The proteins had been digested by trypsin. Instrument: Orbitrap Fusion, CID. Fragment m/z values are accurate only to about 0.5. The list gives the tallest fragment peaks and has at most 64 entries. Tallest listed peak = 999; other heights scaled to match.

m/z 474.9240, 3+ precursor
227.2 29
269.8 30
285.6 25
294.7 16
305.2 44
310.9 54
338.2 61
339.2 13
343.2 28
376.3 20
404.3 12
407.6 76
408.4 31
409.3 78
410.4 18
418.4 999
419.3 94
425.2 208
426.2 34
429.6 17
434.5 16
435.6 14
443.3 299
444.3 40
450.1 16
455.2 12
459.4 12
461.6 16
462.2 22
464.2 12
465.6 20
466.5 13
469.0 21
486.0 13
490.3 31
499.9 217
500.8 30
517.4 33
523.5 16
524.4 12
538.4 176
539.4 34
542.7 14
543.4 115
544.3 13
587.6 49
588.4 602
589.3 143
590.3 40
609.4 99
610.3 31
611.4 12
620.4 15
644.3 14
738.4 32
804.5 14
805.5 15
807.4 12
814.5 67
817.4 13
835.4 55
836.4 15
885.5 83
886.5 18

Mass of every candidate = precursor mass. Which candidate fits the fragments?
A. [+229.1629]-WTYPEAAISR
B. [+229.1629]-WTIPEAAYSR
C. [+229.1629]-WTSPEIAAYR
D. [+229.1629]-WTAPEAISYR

D: [+229.1629]-WTAPEAISYR. For the b and y ions, the match counts are 1 for A, 2 for B, 4 for C and 13 for D.

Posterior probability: 99%
Assigned peaks: 418.4 y7(2+); 588.4 b3; 443.3 b6(2+); 499.9 b7(2+); 425.2 y3; 538.4 y4; 589.3 b3 isotope; 543.4 b8(2+); 609.4 y5; 885.5 b6; 814.5 b5; 338.2 y2; 835.4 y7; 305.2 y5(2+); 426.2 y3 isotope; 539.4 y4 isotope; 517.4 b2; 738.4 y6; 610.3 y5 isotope; 269.8 y4(2+); 886.5 b6 isotope; 836.4 y7 isotope